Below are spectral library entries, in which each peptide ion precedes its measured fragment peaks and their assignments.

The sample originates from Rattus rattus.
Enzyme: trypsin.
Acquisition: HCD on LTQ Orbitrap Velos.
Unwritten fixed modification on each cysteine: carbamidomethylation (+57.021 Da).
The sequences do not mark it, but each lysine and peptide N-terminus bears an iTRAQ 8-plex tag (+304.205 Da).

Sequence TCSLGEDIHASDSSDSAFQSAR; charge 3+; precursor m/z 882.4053
{110.071, 999} <imm. H>
{158.092, 56} <y1-NH3>
{166.061, 68}
{175.119, 149} <y1>
{181.108, 90} <int HA-CO>
{187.071, 45} <int GE>
{201.184, 75}
{203.184, 45}
{209.103, 172} <int HA>
{234.125, 43}
{251.150, 84} <int IH>
{276.135, 35} <int FQ>
{302.098, 58} <int GED>
{322.187, 34} <int IHA>
{333.189, 33} <y3>
{362.232, 47}
{388.248, 90}
{406.257, 73} <b1>
{415.182, 34} <int LGED>
{429.088, 105}
{444.894, 81}
{445.120, 782}
{566.288, 60} <b2>
{608.315, 36} <y5>
{625.324, 36} <a3>
{635.310, 87} <b3-H2O>
{653.319, 131} <b3>
{738.414, 36}
{748.384, 46} <b4-H2O>
{766.386, 300}
{823.425, 53} <b5>
{952.470, 54} <b6>
{968.441, 36} <y9>
{1049.485, 34} <b7-H2O>
{1055.476, 129} <y10>
{1067.495, 373} <b7>
{1170.499, 32} <y11>
{1180.589, 49} <b8>
{1257.535, 97} <y12>
{1328.573, 78} <y13>
Certainty: 0.99